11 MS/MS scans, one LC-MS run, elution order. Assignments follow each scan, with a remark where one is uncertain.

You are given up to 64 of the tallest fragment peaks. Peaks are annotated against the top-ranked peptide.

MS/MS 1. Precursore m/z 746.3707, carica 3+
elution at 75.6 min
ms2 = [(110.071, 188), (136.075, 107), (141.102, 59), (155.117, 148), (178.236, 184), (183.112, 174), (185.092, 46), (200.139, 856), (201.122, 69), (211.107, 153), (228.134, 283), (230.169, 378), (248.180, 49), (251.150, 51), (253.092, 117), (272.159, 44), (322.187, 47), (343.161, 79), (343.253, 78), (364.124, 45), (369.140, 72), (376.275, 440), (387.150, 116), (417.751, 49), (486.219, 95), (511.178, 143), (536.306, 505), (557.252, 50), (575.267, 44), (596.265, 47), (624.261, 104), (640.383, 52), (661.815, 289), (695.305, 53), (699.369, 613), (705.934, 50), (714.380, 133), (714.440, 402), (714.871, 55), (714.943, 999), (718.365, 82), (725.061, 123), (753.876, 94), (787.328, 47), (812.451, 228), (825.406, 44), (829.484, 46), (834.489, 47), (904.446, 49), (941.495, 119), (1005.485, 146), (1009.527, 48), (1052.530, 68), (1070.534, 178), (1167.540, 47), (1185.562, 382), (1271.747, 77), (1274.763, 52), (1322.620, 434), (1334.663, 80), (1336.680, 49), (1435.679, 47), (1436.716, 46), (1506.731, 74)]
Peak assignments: y1 +K[TMT6plex] 376.275 | y2 +C[Carbamidomethyl] 536.306 | y3 +Y 699.369 | y4 +I 812.451 | y5 +E 941.495 | y6 +E 1070.534 | y7 +D 1185.562 | y8 +H 1322.620 | y8^2 661.815 | y10 +AI 1506.731 | y10^2 753.876 | y15^2 1005.485 | b2 +NL 228.134 | b3 +D 343.161 | b10 1052.530 | b2-NH3 211.107 | a2 200.139 | TV-H2O internal 183.112 | TV internal 201.122 | IH internal 251.150 | HD internal 253.092 | TVA internal 272.159 | AIH internal 322.187 | HDEE internal 511.178 | Imm-H 110.071 | Imm-Y 136.075 | intact tag 230.169
Top hit: NLDSTTVAIHDEEIYC[Carbamidomethyl]K[TMT6plex]
Confidence in the match: 99%
Modified residues: carbamidomethylation on C16 and a TMT 6/10/11-plex tag on K17 | Share of listed intensity explained: 62% | Bonds covered: 11 of 16 | Protein match: Cysteine and glycine-rich protein 2 (CSRP2, A0ABI7WVF4) | Residues: 55-71 | Measured neutral mass: 2236.090 Da

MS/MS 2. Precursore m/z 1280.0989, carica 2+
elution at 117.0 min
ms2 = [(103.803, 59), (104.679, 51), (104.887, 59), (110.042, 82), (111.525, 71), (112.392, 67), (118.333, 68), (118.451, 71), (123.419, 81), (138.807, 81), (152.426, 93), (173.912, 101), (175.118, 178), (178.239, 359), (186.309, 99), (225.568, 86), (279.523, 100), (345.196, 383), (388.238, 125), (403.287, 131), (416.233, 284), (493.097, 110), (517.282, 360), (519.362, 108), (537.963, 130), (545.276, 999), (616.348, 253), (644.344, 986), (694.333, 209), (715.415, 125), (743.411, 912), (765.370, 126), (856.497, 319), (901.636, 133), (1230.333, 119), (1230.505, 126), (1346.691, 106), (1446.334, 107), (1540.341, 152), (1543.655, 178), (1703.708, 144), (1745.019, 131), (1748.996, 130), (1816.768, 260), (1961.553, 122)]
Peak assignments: y1 +R 175.118 | y5 694.333 | y6 +A 765.370 | b1 +[TMT6plex]-D 345.196 | b2 +A 416.233 | b3 +E 545.276 | b4 +V 644.344 | b5 +V 743.411 | b6 +L 856.497 | a2 388.238 | a3 517.282 | a4 616.348 | a5 715.415
Top hit: [TMT6plex]-DAEVVLC[Carbamidomethyl]GGTESMSQAPYC[Carbamidomethyl]VR selected as M+1
Confidence in the match: 85%
Runners-up: [TMT6plex]-DAEVVLC[Carbamidomethyl]GGTESMSQ[Deamidated]APYC[Carbamidomethyl]VR (prob. 5%)
Deamidation and a 13C precursor both add about 1 Da.
Modified residues: a TMT 6/10/11-plex tag on the N-terminus, carbamidomethylation on C7 and carbamidomethylation on C19 | Share of listed intensity explained: 59% | Bonds covered: 9 of 20 | Protein match: Acetyl-CoA acyltransferase 2 (ACAA2, A0ABI7Y556) | Residues: 110-130 | Measured neutral mass: 2558.183 Da (M+1 peak)

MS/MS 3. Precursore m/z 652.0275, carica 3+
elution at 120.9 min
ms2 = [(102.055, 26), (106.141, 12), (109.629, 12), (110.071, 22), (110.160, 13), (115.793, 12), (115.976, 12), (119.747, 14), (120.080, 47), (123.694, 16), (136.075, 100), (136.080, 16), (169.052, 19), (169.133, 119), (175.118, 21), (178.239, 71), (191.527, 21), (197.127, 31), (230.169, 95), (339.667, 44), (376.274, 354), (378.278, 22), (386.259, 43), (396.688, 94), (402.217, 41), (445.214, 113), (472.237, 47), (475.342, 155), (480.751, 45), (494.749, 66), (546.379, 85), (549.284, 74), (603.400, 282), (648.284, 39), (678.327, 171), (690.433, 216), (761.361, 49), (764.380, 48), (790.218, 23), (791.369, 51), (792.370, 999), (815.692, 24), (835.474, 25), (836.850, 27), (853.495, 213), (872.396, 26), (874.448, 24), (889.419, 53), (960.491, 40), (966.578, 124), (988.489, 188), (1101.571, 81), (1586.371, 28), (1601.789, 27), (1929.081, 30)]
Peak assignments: y1 +K[TMT6plex] 376.274 | y2 +V 475.342 | y3 +A 546.379 | y4 +G 603.400 | y5 +S 690.433 | y6 +Y 853.495 | y7 +L 966.578 | b2 +[TMT6plex]-GD 402.217 | b3 +F 549.284 | b4 +E 678.327 | b5 +N 792.370 | b6 +P 889.419 | b7 +V 988.489 | b8 +L 1101.571 | b6-NH3 872.396 | a5 764.380 | a7 960.491 | PV-CO internal 169.133 | PV internal 197.127 | Imm-E 102.055 | Imm-F 120.080 | Imm-Y 136.075 | intact tag 230.169
Top hit: [TMT6plex]-GDFENPVLYSGAVK[TMT6plex]
Confidence in the match: 99%
Modified residues: a TMT 6/10/11-plex tag on the N-terminus and a TMT 6/10/11-plex tag on K14 | Share of listed intensity explained: 77% | Bonds covered: 12 of 13 | Protein match: Endoplasmic reticulum resident protein 29 (ERP29, A0ABI8AEB0) | Residues: 124-137 | Measured neutral mass: 1953.061 Da

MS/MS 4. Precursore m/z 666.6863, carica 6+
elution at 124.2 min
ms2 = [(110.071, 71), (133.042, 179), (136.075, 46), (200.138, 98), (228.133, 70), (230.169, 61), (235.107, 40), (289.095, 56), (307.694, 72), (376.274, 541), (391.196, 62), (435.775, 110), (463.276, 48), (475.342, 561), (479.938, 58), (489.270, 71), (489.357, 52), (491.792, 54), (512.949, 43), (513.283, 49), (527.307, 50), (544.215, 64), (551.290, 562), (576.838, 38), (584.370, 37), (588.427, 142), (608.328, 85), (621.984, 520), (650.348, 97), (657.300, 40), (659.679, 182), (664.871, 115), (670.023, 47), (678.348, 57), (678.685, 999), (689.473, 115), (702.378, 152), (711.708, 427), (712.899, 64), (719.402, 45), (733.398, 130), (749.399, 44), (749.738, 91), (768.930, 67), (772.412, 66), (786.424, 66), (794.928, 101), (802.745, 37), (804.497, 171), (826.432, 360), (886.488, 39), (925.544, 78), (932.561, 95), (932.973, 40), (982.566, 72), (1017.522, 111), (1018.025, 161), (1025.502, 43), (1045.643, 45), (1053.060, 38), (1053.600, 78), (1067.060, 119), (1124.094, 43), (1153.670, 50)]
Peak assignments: y1 +K[TMT6plex] 376.274 | y2 +V 475.342 | y3 +L 588.427 | y4 +T 689.473 | y5 +D 804.497 | y6 +Q 932.561 | y7 +L 1045.643 | y12^2 794.928 | b4^2 435.775 | b8^2 608.328 | b9^2 +L 664.871 | b10^2 +H 733.398 | b10^3 489.270 | b11^3 +A 512.949 | b12^2 +D 826.432 | b12^3 551.290 | b14^3 +PD 621.984 | b15^3 +L 659.679 | b16^2 +G 1017.522 | b16^3 678.685 | b17^2 +V 1067.060 | b17^3 711.708 | b18^3 +L 749.399 | b19^3 +C[Carbamidomethyl] 802.745 | C[Carbamidomethyl]Q internal 289.095 | PTGC[Carbamidomethyl]Q internal 544.215 | PTGC[Carbamidomethyl]QL internal 657.300 | Imm-H 110.071 | Imm-C(cam) 133.042 | intact tag 230.169 | b11^3+i 513.283 | b18^3+i 749.738 | b16^2+i 1018.025
Top hit: [TMT6plex]-K[TMT6plex]APDAGGC[Carbamidomethyl]LHADPDLGVLC[Carbamidomethyl]PTGC[Carbamidomethyl]QLQDTLVK[TMT6plex] selected as M+1
Confidence in the match: 99%
Modified residues: a TMT 6/10/11-plex tag on the N-terminus, a TMT 6/10/11-plex tag on K1, carbamidomethylation on C8, carbamidomethylation on C19, carbamidomethylation on C23 and a TMT 6/10/11-plex tag on K31 | Share of listed intensity explained: 78% | Bonds covered: 19 of 30 | Protein match: Fibrinogen beta chain (FGB, A0ABI7Z0Z5) | Residues: 128-158 | Measured neutral mass: 3994.074 Da (M+1 peak)

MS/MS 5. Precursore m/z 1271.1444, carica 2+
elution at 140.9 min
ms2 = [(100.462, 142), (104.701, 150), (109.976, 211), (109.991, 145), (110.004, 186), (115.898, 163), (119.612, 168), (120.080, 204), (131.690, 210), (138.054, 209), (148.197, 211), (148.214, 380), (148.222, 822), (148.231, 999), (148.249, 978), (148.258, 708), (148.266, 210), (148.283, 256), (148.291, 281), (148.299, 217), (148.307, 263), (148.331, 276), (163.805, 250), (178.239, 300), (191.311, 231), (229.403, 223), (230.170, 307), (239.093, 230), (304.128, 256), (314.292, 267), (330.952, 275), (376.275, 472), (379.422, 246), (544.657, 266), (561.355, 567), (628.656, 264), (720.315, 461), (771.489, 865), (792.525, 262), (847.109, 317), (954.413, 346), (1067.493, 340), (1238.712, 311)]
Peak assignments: y1 +K[TMT6plex] 376.275 | y3 +GQ 561.355 | y5 +PI 771.489 | b4 720.315 | b6 +FS 954.413 | b7 +L 1067.493 | Imm-F 120.080 | intact tag 230.170
Top hit: [TMT6plex]-NTDC[Carbamidomethyl]FSLPDFGNATPIGQK[TMT6plex] selected as M+1
Confidence in the match: 75%
Runners-up: another sequence or form (prob. 25%)
Measured neutral mass: 2540.274 Da (M+1 peak)

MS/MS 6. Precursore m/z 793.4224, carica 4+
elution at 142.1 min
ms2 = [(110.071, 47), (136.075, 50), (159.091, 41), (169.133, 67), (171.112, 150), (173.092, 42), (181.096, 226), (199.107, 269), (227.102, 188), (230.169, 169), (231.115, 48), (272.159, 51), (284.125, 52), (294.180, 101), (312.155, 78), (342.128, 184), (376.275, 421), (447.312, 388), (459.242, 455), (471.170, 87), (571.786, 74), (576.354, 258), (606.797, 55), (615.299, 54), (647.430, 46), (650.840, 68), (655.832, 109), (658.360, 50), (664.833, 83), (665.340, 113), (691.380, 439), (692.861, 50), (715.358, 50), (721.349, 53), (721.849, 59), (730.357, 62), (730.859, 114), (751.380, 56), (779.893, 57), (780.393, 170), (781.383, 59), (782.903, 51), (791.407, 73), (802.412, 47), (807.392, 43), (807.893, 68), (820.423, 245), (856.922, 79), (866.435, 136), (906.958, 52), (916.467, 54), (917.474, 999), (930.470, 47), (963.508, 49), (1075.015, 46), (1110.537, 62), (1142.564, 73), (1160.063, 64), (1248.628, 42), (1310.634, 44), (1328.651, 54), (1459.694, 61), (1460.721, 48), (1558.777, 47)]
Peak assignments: y1 +K[TMT6plex] 376.275 | y2 +A 447.312 | y3 +E 576.354 | y4 +D 691.380 | y5 +E 820.423 | y6 +P 917.474 | y6^2 459.242 | b2 +VA 171.112 | b3 +T 272.159 | y5-H2O 802.412 | b7-H2O 751.380 | b13-H2O^2 791.407 | b14-H2O^2 856.922 | b15-NH3^2 906.958 | AT internal 173.092 | TP-H2O internal 181.096 | TP internal 199.107 | PE internal 227.102 | VM internal 231.115 | PVD internal 312.155 | PED internal 342.128 | PEDE internal 471.170 | Imm-W 159.091 | intact tag 230.169
Top hit: VATPVDWK[TMT6plex]DGDSVMVLPTIPEDEAK[TMT6plex]
Confidence in the match: 90%
Modified residues: a TMT 6/10/11-plex tag on K8 and a TMT 6/10/11-plex tag on K25 | Share of listed intensity explained: 66% | Bonds covered: 8 of 24 | Protein match: Peroxiredoxin-6 (PRDX6, A0ABI7WE97) | Residues: 197-221 | Measured neutral mass: 3169.660 Da

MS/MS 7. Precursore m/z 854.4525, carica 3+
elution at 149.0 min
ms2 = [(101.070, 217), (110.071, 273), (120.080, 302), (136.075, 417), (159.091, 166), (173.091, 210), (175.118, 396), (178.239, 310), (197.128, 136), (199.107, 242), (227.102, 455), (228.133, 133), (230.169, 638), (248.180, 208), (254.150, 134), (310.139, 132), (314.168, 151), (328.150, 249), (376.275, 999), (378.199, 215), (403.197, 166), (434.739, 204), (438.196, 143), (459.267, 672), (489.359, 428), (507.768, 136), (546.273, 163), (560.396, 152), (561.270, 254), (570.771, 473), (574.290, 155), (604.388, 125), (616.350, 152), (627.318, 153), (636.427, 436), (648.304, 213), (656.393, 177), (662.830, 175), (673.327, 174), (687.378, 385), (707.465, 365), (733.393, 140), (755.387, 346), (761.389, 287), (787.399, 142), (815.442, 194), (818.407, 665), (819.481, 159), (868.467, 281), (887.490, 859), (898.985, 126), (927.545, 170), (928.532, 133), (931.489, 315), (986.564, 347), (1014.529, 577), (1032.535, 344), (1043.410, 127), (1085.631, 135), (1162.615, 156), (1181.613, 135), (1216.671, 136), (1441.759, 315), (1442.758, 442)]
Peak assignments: y1 +K[TMT6plex] 376.275 | y2 +I 489.359 | y3 +F 636.427 | y4 +A 707.465 | y6 +GY 927.545 | y8 +GT 1085.631 | b3 +[TMT6plex]-SED 561.270 | b4 +S 648.304 | b5 +L 761.389 | b6 +G 818.407 | b7 +L 931.489 | b8 +T 1032.535 | b8-H2O 1014.529 | a5 733.393 | Imm-F 120.080 | Imm-Y 136.075 | intact tag 230.169
Top hit: [TMT6plex]-SEDSLGLTITDN[Deamidated]GTGYAFIK[TMT6plex]
Confidence in the match: 90%
Modified residues: a TMT 6/10/11-plex tag on the N-terminus, deamidation on N12 and a TMT 6/10/11-plex tag on K20 | Share of listed intensity explained: 38% | Bonds covered: 12 of 19 | Protein match: PDZ domain-containing protein (GIPC2, A0ABI7XIZ9) | Residues: 123-142 | Measured neutral mass: 2560.336 Da

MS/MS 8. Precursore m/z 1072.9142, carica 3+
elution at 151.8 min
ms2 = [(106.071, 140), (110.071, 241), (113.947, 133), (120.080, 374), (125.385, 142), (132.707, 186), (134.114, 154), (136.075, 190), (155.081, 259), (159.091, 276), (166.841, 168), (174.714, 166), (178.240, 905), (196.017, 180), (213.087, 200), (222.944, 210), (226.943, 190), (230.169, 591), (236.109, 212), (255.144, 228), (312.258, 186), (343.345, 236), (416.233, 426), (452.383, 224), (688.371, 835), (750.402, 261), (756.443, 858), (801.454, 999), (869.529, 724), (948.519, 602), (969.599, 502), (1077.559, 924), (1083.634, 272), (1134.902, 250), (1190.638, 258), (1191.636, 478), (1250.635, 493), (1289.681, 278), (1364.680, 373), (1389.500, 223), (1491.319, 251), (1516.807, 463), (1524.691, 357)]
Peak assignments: y7 750.402 | y10 +PMV 1077.559 | y11 +L 1190.638 | b2 +[TMT6plex]-AD 416.233 | b5 +IIN 756.443 | b6 +I 869.529 | b8 +VN[Deamidated] 1083.634 | Imm-H 110.071 | Imm-Y 136.075 | intact tag 230.169
Top hit: [TMT6plex]-ADIINIVN[Deamidated]GPITYSPDILPMVGPHQGVR
Confidence in the match: 80%
Runners-up: another sequence or form (prob. 20%)
Measured neutral mass: 3215.721 Da

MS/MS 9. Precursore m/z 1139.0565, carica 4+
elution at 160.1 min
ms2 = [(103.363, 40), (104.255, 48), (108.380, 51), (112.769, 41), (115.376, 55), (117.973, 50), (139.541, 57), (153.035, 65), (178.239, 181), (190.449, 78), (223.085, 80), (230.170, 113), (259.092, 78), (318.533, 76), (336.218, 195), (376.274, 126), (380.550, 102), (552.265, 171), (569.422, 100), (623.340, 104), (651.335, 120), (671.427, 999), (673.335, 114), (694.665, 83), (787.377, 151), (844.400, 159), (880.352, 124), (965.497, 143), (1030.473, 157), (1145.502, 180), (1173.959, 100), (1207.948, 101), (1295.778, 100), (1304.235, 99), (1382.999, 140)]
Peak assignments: y1 +K[TMT6plex] 376.274 | y4 +PPT 671.427 | y4^2 336.218 | y18^2 965.497 | b4 673.335 | b6 +GG 787.377 | b7 +G 844.400 | b8 +W 1030.473 | b9 +D 1145.502 | EE internal 259.092 | PPELD internal 552.265 | PPELDV internal 651.335 | intact tag 230.170
Top hit: [TMT6plex]-GQEEGGGWDVEEDLELPPELDVPPGAAGGADDGFFVPPTK[TMT6plex] selected as M+1
Confidence in the match: 60%
Runners-up: another sequence or form (prob. 40%)
Measured neutral mass: 4552.197 Da (M+1 peak)

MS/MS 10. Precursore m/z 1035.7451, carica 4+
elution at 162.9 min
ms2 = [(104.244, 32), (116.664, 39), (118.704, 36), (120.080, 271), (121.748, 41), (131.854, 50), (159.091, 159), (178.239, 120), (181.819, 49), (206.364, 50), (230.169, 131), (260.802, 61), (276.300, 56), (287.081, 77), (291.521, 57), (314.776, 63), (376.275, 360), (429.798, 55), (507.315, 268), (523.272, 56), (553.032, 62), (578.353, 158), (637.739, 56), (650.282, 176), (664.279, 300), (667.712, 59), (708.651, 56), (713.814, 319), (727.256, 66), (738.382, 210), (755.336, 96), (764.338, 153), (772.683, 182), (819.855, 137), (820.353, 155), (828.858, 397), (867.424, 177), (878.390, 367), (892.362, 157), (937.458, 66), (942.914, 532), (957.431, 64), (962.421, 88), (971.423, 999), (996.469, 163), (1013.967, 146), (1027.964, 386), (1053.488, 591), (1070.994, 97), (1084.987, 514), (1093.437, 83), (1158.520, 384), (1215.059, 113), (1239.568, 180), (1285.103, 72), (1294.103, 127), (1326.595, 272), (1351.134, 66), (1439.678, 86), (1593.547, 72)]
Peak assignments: y1 +K[TMT6plex] 376.275 | y2 +M 507.315 | y3 +A 578.353 | y4 +C[Carbamidomethyl] 738.382 | y5 +E 867.424 | y6 +E 996.469 | y7 +G 1053.488 | y8 +W 1239.568 | y9 +S 1326.595 | y10 +I 1439.678 | b6 892.362 | b9 +SGG 1093.437 | b11^2 +PH 664.279 | b12^2 +V 713.814 | b13^2 +T 764.338 | b14^2 +E 828.858 | b15^2 +V 878.390 | b16^2 +E 942.914 | b17^2 +G 971.423 | b18^2 +I 1027.964 | b19^2 +N 1084.987 | b20^2 +F 1158.520 | b21^2 +L 1215.059 | b23^2 +TG 1294.103 | b13-H2O^2 755.336 | b14-H2O^2 819.855 | b17-H2O^2 962.421 | b23-H2O^2 1285.103 | Imm-F 120.080 | Imm-W 159.091 | intact tag 230.169 | b14-H2O^2+i 820.353
Top hit: [TMT6plex]-DSC[Carbamidomethyl]QGDSGGPHVTEVEGINFLTGIISWGEEC[Carbamidomethyl]AMK[TMT6plex] selected as M+1
Confidence in the match: 99%
Modified residues: a TMT 6/10/11-plex tag on the N-terminus, carbamidomethylation on C3, carbamidomethylation on C31 and a TMT 6/10/11-plex tag on K34 | Share of listed intensity explained: 81% | Bonds covered: 24 of 33 | Protein match: Coagulation factor IX (F9, Q6SA95) | Residues: 410-443 | Measured neutral mass: 4138.951 Da (M+1 peak)

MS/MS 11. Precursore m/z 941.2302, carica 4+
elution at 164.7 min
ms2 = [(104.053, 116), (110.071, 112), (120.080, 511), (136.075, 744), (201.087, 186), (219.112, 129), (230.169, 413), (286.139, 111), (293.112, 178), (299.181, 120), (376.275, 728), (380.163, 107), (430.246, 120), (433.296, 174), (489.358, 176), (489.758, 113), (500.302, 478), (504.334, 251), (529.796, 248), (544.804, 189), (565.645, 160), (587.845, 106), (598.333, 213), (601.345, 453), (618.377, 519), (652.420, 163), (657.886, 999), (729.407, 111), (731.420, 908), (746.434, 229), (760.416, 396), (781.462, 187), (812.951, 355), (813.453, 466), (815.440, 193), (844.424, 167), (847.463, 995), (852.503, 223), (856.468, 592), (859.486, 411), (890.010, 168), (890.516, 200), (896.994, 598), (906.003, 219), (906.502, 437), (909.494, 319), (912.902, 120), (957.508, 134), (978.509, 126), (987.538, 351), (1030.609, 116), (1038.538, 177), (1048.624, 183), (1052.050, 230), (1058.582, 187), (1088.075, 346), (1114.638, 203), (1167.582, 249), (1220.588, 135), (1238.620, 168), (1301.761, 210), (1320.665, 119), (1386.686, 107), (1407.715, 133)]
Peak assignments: y1 +K[TMT6plex] 376.275 | y2 +Q 504.334 | y3 +N 618.377 | y4 +Q 746.434 | y5 +Y 909.494 | y6 +E 1038.538 | y7 +E 1167.582 | y8 +A 1238.620 | b5^2 544.804 | b6^2 +L 601.345 | b7^2 +L 657.886 | b8^2 +F 731.420 | b9^2 +Y 812.951 | b10^2 +S 856.468 | b11^2 +V 906.003 | b12^2 +Y 987.538 | b13^2 +E 1052.050 | y4-NH3 729.407 | b10-H2O^2 847.463 | b11-H2O^2 896.994 | EA internal 201.087 | AF internal 219.112 | YE internal 293.112 | Imm-M 104.053 | Imm-F 120.080 | Imm-Y 136.075 | intact tag 230.169 | b9^2+i 813.453 | b11^2+i 906.502
Top hit: [TMT6plex]-K[TMT6plex]EEENLLFYSVYEAMAFAEEYQNQK[TMT6plex] selected as M+1
Confidence in the match: 99%
Modified residues: a TMT 6/10/11-plex tag on the N-terminus, a TMT 6/10/11-plex tag on K1 and a TMT 6/10/11-plex tag on K25 | Share of listed intensity explained: 65% | Bonds covered: 17 of 24 | Protein match: STAS domain-containing protein (SLC26A2, A0ABI7Z148) | Residues: 704-728 | Measured neutral mass: 3760.892 Da (M+1 peak)

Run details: Material from Felis catus was analysed. Sample conditions: material: kidney cortex. The enzyme used for digestion was trypsin. What were the spectra measured on? Orbitrap Fusion Lumos.